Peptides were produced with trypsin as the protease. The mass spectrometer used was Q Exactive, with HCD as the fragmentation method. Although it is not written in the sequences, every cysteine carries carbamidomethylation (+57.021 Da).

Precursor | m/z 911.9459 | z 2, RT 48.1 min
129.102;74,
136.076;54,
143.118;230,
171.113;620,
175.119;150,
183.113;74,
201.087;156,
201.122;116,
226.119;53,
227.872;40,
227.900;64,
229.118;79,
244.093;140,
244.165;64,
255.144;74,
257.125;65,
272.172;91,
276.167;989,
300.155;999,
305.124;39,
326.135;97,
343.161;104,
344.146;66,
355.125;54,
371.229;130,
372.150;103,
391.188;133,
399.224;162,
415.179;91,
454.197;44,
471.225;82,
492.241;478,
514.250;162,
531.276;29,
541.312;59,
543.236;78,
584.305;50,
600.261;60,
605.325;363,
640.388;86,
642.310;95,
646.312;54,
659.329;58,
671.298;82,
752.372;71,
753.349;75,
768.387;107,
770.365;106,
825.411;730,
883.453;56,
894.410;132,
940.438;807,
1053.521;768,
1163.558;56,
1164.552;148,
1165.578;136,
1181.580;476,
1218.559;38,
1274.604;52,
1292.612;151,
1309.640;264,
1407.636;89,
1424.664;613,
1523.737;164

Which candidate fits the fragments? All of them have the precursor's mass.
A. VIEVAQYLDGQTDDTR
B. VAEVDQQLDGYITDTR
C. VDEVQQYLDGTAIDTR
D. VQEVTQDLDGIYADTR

B, i.e. VAEVDQQLDGYITDTR.

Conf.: almost certain
Annotation: [(175.12, "y1+"), (276.17, "y2+"), (492.24, "y4+"), (605.33, "y5+"), (768.39, "y6+"), (825.41, "y7+"), (940.44, "y8+"), (1053.52, "y9+"), (1181.58, "y10+"), (1309.64, "y11+"), (1424.66, "y12+"), (1523.74, "y13+"), (171.11, "b2+"), (300.16, "b3+"), (399.22, "b4+"), (514.25, "b5+"), (642.31, "b6+"), (770.37, "b7+"), (883.45, "b8+"), (1218.56, "b11+"), (1163.56, "y10-H2O+"), (1164.55, "y10-NH3+"), (1292.61, "y11-NH3+"), (646.31, "y11-H2O++"), (1407.64, "y12-NH3+"), (143.12, "a2+"), (371.23, "a4+"), (201.09, "internal AE"), (201.12, "internal EV-CO"), (229.12, "internal EV"), (244.09, "internal DQ"), (257.13, "internal QQ"), (326.14, "internal EVD-H2O"), (343.16, "internal VDQ"), (344.15, "internal EVD"), (372.15, "internal DQQ"), (415.18, "internal AEVD"), (136.08, "Imm-Y")]